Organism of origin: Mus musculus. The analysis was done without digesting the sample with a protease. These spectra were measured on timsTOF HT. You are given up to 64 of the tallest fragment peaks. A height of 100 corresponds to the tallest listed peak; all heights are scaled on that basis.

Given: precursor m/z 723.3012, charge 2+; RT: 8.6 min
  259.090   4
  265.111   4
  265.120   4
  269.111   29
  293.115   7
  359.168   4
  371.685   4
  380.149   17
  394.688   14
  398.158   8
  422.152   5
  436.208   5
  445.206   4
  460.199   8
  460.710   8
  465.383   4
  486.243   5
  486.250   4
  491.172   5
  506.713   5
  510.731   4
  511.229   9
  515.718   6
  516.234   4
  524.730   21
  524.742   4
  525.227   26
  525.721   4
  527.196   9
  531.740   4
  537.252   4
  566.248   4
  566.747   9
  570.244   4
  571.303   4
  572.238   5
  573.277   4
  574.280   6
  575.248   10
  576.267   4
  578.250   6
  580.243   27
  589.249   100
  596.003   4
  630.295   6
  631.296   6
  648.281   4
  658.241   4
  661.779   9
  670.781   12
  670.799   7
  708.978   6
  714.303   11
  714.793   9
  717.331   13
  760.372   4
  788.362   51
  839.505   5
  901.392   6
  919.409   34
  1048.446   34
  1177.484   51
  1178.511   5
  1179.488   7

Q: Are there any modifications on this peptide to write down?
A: No, none to report.

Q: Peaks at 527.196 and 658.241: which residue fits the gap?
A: Delta = 131.045; match: methionine (M) (residue mass 131.040).

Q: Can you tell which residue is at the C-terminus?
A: Serine, symbol S.

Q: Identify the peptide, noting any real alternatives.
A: RAGGSGSGSAMEEYS
Chance of being right: 0.99

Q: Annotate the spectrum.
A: y2+ +YS = 269.111, y3+ +E = 398.158, y4+ +E = 527.196, y5+ +M = 658.241, b6+ = 486.243, b7+ +S = 573.277, b8+ +G = 630.295, b9+ +S = 717.331, b9++ = 359.168, b10+ +A = 788.362, b10++ = 394.688, b11+ +M = 919.409, b11++ = 460.199, b12+ +E = 1048.446, b12++ = 524.730, b13+ +E = 1177.484, b13++ = 589.249, b14++ +Y = 670.781, y3-H2O+ = 380.149, b11-H2O+ = 901.392, b12-H2O++ = 515.718, b13-H2O++ = 580.243, b14-H2O++ = 661.779, a10+ = 760.372, prec-H2O++ = 714.303, prec-NH3++ = 714.793, int. EE = 259.090, int. EY-CO = 265.120, int. EY = 293.115